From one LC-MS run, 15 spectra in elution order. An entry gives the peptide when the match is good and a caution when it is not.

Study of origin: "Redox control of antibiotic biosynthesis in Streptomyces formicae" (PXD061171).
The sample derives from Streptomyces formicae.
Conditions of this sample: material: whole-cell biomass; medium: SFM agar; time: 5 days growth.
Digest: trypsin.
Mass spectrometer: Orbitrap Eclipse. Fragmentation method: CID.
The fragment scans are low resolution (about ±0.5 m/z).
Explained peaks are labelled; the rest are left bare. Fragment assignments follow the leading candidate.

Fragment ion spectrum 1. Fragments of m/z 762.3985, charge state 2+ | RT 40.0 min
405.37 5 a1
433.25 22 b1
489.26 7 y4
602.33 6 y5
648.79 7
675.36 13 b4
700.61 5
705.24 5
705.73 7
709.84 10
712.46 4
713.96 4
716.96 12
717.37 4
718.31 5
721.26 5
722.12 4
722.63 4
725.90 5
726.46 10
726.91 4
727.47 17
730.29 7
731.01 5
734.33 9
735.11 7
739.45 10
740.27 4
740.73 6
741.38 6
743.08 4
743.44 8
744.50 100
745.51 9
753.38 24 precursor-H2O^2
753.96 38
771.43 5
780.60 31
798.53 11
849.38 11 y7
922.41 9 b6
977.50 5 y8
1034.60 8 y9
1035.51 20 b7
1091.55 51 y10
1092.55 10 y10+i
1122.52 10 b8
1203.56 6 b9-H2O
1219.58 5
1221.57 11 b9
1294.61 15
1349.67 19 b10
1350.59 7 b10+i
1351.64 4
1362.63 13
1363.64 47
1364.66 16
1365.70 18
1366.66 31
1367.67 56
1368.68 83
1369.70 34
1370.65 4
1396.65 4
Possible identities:
#1 [TMTpro]-QGGQSC[Carbamidomethyl]ISVQR	99%
Theoretical neutral mass: 1522.7847 Da
Matched intensity: 26%
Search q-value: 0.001
Cleavage: one end was not made by the enzyme
Residues the ladder does not order: S5-C6

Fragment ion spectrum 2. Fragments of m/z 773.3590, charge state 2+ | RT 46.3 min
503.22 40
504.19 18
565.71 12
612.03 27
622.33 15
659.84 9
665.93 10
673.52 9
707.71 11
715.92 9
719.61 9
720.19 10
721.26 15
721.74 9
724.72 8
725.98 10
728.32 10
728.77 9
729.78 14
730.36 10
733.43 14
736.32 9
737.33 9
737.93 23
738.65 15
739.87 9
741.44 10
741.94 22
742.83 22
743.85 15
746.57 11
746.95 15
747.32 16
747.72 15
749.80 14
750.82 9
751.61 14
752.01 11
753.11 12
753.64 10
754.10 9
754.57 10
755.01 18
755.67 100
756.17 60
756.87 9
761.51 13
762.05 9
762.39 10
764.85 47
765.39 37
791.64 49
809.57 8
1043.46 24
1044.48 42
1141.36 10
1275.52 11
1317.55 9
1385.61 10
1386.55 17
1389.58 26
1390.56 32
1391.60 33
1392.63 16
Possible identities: none found

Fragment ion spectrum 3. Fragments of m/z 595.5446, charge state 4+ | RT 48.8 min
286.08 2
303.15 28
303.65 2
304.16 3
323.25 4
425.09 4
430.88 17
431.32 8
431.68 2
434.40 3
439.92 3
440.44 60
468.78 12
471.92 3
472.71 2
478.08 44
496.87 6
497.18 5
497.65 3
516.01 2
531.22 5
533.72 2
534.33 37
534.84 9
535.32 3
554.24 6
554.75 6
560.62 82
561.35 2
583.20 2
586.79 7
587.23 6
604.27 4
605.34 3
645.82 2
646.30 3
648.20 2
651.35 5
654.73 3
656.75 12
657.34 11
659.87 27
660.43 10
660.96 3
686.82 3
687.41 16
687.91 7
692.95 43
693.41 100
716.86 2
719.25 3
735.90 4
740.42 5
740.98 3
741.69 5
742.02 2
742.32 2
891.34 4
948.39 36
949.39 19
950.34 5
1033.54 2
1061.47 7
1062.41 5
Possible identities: unknown

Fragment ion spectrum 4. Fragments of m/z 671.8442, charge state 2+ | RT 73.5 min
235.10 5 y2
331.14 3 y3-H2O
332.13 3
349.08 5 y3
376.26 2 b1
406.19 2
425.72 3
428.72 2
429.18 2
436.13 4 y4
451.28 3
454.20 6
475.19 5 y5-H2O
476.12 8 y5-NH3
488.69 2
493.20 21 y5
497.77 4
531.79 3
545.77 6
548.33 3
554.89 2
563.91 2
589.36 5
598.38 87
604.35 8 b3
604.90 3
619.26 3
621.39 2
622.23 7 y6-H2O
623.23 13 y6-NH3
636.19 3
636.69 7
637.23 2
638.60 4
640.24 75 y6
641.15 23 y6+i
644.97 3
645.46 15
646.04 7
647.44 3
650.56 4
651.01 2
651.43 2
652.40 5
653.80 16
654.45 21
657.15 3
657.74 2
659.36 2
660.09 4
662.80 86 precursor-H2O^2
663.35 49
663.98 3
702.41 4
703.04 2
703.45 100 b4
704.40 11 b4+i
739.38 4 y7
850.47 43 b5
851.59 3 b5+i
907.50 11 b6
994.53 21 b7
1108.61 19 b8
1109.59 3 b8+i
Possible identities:
#1 [TMTpro]-ADLVFGSNSE	99%
Theoretical neutral mass: 1341.6737 Da
Matched intensity: 61%
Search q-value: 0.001
Protein's organism: Streptomyces formicae
Cleavage: one end was not made by the enzyme
Residues the ladder does not order: D2-L3, S9-E10

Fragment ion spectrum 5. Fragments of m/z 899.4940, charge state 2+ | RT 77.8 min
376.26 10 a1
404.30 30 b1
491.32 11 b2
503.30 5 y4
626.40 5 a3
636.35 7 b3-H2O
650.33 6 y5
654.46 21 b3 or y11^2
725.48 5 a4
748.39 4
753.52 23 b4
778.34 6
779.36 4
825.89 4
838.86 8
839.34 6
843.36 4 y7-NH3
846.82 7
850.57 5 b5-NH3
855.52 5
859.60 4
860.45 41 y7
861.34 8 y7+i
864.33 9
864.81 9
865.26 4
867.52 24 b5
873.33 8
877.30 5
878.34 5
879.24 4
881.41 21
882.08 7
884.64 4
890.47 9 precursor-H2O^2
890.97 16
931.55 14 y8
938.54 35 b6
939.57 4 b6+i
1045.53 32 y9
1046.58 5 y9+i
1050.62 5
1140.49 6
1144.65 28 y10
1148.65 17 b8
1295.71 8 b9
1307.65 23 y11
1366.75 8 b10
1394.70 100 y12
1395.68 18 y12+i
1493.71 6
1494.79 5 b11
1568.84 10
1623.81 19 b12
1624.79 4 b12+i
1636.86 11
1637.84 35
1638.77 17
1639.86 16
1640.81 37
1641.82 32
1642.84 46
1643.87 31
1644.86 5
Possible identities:
#1 [TMTpro]-VSYVNAPLFAQER	99%
Theoretical neutral mass: 1796.9746 Da
Matched intensity: 57%
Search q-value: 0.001
Cleavage: one end was not made by the enzyme
Residues the ladder does not order: P7-L8

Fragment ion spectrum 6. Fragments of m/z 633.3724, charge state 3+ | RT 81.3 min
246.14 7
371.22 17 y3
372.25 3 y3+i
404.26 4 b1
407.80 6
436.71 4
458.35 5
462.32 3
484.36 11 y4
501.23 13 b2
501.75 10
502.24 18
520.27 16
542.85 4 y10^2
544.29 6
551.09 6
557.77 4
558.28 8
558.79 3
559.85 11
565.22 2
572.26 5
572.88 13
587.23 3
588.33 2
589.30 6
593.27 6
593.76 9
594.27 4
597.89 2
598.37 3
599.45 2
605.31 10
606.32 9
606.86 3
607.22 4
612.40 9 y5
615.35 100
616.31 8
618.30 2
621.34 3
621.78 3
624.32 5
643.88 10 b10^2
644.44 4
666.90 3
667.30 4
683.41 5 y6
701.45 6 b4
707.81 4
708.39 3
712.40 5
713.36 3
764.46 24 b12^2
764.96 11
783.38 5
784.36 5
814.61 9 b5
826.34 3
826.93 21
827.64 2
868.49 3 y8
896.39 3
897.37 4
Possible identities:
#1 [TMTpro]-VPSLITN[Deamidated]GQAQLPVR	90%
Theoretical neutral mass: 1897.0958 Da
Matched intensity: 23%
Protein's organism: Streptomyces formicae
Residues the ladder does not order: S3-L4, T6-N7, G8-Q9, P13-R15

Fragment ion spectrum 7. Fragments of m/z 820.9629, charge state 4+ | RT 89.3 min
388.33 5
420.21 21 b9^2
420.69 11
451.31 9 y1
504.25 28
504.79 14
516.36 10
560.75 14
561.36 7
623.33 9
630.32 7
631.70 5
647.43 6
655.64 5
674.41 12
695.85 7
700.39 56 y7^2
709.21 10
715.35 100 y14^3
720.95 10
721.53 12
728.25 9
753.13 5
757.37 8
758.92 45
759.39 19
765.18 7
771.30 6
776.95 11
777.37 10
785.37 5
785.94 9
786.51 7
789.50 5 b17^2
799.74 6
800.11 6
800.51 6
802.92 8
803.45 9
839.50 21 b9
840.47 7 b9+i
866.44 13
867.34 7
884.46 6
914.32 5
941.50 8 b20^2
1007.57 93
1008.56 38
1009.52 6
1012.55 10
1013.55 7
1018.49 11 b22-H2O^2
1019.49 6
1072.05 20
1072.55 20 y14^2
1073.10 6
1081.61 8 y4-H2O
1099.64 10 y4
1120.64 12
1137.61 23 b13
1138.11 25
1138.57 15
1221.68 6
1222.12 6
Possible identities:
#1 SRIAAVGAIAVAGTLLLSGC[Carbamidomethyl]GDQTK[TMTpro]DK[TMTpro]	40%
#2 anything else	60%

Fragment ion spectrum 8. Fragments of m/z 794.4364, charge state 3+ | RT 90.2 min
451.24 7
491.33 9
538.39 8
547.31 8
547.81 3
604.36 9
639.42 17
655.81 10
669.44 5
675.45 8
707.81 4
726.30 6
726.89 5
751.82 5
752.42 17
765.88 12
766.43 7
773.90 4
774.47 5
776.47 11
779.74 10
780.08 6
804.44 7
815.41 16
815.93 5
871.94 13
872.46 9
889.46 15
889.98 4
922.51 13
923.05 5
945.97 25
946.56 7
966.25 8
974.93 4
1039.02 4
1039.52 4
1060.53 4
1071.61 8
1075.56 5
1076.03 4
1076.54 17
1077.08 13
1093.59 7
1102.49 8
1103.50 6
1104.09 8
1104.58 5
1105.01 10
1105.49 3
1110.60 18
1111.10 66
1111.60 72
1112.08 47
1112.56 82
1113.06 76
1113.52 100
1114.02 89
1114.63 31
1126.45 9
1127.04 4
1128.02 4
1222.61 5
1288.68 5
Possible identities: none found

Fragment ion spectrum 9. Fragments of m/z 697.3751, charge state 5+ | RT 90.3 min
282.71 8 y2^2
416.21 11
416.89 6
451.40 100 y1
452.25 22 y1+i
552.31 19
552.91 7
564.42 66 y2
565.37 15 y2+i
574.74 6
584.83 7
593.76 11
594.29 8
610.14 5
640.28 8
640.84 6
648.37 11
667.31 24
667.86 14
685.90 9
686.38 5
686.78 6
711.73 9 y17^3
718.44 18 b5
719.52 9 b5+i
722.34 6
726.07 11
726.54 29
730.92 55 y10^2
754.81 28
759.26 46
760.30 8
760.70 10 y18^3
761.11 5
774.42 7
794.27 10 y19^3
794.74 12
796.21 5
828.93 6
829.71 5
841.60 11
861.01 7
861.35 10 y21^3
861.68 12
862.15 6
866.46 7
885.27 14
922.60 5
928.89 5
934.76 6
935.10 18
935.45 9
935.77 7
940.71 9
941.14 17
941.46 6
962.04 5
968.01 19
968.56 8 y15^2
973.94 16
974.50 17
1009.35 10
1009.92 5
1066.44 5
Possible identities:
#1 [TMTpro]-VAAGDIANSTFPVAIPGHSDYDPYGVLK[TMTpro]	85%
#2 anything else	15%
Theoretical neutral mass: 3481.8379 Da
Matched intensity: 38%
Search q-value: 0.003
Protein's organism: Streptomyces formicae
Residues the ladder does not order: V1-D5, I6-A7, N8-S9, P12-V13, A14-H18, S19-V26

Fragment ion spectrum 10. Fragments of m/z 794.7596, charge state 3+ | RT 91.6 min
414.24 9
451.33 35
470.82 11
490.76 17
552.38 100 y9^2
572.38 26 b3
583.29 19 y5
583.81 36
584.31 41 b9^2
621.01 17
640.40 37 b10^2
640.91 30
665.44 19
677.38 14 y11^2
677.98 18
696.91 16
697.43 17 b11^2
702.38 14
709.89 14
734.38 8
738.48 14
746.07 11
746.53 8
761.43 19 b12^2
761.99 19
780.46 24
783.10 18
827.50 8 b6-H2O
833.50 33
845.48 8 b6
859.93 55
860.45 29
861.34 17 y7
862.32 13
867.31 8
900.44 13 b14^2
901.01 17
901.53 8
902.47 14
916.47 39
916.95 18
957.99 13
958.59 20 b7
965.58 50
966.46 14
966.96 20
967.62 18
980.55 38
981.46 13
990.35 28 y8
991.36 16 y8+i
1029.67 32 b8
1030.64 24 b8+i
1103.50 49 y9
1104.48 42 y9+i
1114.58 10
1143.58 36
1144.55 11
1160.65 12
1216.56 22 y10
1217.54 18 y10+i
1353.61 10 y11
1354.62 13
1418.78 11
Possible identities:
#1 [TMTpro]-VAPTATLAHLLEYDSTYGR	99%
Theoretical neutral mass: 2381.2552 Da
Matched intensity: 41%
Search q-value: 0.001
Protein's organism: Streptomyces formicae
Cleavage: one end was not made by the enzyme
Residues the ladder does not order: V1-P3, T4-T6, Y13-D14, S15-R19

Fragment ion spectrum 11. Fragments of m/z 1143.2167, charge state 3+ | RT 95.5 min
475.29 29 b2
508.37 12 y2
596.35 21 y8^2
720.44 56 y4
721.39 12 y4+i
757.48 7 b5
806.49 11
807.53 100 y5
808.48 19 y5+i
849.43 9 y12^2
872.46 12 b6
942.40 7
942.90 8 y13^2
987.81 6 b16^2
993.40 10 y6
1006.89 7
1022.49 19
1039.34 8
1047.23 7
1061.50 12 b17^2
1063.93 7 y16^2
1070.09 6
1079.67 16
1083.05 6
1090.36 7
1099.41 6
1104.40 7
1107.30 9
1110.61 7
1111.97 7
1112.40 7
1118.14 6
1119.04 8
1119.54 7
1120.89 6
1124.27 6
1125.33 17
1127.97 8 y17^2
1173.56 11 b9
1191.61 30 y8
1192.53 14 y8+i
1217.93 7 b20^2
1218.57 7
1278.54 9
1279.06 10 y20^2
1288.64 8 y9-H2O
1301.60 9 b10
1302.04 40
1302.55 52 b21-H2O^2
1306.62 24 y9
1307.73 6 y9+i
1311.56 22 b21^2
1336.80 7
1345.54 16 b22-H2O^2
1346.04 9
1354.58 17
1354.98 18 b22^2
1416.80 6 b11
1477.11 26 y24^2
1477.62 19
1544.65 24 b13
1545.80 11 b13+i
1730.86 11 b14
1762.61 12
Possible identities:
#1 [TMTpro]-GLPGQDGPFQDGAWEDFDPTWSPDGK[TMTpro]	99%
Theoretical neutral mass: 3426.6290 Da
Matched intensity: 67%
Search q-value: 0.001
Protein's organism: Streptomyces formicae
Cleavage: one end was not made by the enzyme
Residues the ladder does not order: G1-L2, P3-Q5, G7-F9, G12-A13, E15-D16, P19-T20, P23-D24, G25-K26

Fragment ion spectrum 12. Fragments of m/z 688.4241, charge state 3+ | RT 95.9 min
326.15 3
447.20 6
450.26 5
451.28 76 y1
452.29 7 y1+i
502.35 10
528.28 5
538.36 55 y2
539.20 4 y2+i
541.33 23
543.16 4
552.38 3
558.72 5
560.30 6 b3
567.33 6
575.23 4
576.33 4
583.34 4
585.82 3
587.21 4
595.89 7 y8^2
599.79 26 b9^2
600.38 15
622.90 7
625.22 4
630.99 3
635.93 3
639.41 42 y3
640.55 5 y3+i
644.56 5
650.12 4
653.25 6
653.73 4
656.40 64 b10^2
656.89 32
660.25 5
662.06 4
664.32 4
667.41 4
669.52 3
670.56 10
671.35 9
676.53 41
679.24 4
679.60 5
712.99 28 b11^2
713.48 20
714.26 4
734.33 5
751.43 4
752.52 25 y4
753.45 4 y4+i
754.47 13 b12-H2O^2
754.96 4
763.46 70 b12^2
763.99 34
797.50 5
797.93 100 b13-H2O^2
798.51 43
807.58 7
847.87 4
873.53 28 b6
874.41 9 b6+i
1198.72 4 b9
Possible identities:
#1 [TMTpro]-AIAALEPDLILTSK[TMTpro]	99%
Theoretical neutral mass: 2062.2535 Da
Matched intensity: 59%
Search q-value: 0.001
Protein's organism: Streptomyces formicae
Cleavage: one end was not made by the enzyme
Residues the ladder does not order: A1-A3, A4-E6, P7-L9

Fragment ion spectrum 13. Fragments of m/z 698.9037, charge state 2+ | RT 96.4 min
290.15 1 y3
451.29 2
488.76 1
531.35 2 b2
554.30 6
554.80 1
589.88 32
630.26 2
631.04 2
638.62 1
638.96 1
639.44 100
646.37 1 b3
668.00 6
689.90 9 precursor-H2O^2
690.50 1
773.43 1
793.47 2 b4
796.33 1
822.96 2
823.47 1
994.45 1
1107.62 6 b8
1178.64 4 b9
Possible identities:
#1 [TMTpro]-LIDFGSGIAVT	90%
Theoretical neutral mass: 1395.7934 Da
Matched intensity: 13%
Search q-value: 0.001
Cleavage: one end was not made by the enzyme
Residues the ladder does not order: L1-I2, G5-I8, V10-T11

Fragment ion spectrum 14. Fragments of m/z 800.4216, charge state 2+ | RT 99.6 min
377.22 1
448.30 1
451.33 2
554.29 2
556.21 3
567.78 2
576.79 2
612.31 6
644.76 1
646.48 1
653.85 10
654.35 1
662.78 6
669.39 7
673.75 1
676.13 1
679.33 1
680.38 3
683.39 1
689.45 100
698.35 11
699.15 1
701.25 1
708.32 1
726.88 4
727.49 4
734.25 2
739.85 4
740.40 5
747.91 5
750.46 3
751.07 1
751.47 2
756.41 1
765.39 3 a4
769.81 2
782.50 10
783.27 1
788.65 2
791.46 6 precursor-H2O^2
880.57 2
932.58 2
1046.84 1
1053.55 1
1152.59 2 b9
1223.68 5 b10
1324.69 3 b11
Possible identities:
#1 [TMTpro]-IDLFSGGSAATAW	85%
#2 anything else	15%
Theoretical neutral mass: 1598.8265 Da
Matched intensity: 8%
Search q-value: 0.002
Protein's organism: Streptomyces formicae
Cleavage: one end was not made by the enzyme
Residues the ladder does not order: I1-A9, A12-W13

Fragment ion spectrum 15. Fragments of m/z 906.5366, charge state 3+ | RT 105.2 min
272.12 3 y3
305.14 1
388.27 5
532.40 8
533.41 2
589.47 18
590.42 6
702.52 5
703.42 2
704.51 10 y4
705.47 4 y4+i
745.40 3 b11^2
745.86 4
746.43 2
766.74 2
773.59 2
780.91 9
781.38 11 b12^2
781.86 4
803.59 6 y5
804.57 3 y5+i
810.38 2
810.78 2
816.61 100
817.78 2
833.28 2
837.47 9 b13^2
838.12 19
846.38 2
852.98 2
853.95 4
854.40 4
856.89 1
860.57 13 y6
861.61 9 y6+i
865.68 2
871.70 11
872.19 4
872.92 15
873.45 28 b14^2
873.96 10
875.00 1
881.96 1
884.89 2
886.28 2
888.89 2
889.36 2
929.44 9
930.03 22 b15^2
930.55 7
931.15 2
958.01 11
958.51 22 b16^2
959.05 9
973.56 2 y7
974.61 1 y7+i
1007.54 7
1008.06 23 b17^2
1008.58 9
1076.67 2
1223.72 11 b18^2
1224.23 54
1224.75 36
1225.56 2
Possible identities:
#1 [TMTpro]-VVTLTQEDLDAALALGVK[TMTpro]PVG	90%
Theoretical neutral mass: 2716.5872 Da
Matched intensity: 30%
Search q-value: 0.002
Protein's organism: Streptomyces formicae
Cleavage: one end was not made by the enzyme
Residues the ladder does not order: V1-A11, P19-G21